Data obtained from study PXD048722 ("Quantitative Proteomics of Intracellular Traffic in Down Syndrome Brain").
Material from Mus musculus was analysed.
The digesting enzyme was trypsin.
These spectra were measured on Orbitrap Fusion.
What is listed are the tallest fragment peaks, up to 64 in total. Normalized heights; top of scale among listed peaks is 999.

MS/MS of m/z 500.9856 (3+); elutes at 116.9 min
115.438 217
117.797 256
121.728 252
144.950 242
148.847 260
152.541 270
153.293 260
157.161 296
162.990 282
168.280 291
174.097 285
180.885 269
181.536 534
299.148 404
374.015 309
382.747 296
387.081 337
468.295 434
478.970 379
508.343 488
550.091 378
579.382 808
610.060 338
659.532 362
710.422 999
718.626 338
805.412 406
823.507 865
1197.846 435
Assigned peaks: 508.34 -> y2 | 579.38 -> y3 | 468.30 -> b4 | 710.42 -> b6 | 823.51 -> b7
Proposed peptide: TPIRLELVAGK(+304.21)
Probability correct: 99%
Other contenders: -
Modified residues: a TMTpro tag on K11
Elemental formula: C62[13C]7H122N16[15N]2O18
Mass error: -0.7 ppm
Backbone bonds with an ion: 5 of 10
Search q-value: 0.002
Species: Mus musculus
Residues the ladder does not order: T1-R4, L5-E6, G10-K11